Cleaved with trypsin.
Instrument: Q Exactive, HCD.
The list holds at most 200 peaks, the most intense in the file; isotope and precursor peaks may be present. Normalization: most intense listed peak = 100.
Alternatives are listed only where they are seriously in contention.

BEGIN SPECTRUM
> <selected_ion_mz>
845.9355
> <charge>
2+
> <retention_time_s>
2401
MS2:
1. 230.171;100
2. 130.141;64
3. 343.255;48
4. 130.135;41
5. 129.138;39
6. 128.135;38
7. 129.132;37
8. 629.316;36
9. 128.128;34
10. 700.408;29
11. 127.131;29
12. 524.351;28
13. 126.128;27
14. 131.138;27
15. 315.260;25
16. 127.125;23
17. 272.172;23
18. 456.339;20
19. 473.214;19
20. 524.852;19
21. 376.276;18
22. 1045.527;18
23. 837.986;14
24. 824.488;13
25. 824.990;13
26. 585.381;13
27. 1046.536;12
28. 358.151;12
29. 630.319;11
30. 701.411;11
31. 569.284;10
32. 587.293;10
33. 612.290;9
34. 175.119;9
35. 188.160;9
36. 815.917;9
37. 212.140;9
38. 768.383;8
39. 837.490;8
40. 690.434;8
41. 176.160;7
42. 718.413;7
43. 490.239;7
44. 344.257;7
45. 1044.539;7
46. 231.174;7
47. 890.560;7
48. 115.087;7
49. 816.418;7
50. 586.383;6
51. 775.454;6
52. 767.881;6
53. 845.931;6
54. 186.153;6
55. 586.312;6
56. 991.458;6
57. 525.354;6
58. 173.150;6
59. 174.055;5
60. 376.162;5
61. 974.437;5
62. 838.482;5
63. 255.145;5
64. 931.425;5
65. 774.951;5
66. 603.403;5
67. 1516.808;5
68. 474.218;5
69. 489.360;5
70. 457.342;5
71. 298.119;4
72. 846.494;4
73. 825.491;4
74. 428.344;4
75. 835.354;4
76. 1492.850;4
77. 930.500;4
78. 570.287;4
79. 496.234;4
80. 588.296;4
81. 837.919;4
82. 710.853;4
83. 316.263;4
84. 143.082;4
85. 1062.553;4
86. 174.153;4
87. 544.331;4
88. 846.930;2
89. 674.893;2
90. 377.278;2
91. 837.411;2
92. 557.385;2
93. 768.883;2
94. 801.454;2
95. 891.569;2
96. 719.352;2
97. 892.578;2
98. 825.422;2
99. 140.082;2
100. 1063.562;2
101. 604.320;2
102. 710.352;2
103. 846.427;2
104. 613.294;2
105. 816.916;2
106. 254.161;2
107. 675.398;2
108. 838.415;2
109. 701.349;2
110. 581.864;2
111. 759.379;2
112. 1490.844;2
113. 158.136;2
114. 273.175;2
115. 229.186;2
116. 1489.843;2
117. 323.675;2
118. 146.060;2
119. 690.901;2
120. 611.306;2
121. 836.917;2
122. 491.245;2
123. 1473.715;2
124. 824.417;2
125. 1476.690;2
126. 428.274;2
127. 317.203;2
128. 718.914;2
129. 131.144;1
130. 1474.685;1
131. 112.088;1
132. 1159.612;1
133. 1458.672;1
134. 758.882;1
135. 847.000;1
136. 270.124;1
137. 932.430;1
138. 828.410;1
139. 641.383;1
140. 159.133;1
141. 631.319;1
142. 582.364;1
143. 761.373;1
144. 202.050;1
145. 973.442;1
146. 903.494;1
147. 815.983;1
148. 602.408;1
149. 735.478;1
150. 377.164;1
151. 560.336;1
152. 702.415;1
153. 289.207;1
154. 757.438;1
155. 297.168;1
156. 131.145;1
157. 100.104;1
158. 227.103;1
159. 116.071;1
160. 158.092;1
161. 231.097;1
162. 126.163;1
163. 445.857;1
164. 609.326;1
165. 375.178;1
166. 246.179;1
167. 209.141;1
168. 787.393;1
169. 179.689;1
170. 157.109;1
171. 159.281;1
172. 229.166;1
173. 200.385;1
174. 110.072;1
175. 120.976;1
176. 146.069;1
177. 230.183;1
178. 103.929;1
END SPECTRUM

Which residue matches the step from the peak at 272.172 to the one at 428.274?
Difference 156.102, in line with arginine (R) (residue mass 156.101).

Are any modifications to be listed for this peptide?
Modified: yes (a TMT 6/10/11-plex tag on the N-terminus and dioxidation on W8).

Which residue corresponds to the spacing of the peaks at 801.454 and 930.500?
The two peaks differ by 129.046; this matches glutamate (E), residue mass 129.043.

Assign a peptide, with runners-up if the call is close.
1) (tmt)-LIEDTEDW(diox)RPR | high, 90%

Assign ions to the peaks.
y1 175.119; y2 272.172; y3 428.274; y5 761.373; y7 991.458; y7^2 496.234; b1 343.255; b2 456.339; b3 585.381; b4 700.408; b5 801.454; b6 930.500; b7 1045.527; b9^2 710.352; b10^2 758.882; y1-18 157.109; y1-17 158.092; y2-18 254.161; y2-17 255.145; y4-17 629.316; y7-18 973.442; y7-17 974.437; b9-18^2 701.349; a1 315.260; a2 428.344; a3 557.385; prec^2 845.931; imm R-17 112.088; intact tag 230.171; reporter ion 126.128; reporter ion 127.125; reporter ion 127.131; reporter ion 128.128; reporter ion 128.135; reporter ion 129.132; reporter ion 129.138; reporter ion 130.135; reporter ion 130.141; reporter ion 131.138; reporter ion 131.144; reporter ion 131.145; intact tag M+1 231.174; y2 M+1 273.175; a1 M+1 316.263; b1 M+1 344.257; b2 M+1 457.342; b3 M+1 586.383; y4-17 M+1 630.319; y4-17 M+2 631.319; b4 M+1 701.411; b4 M+2 702.415; b10^2 M+1 759.379; prec^2 M+1 846.427; prec^2 M+2 846.930; b7 M+1 1046.536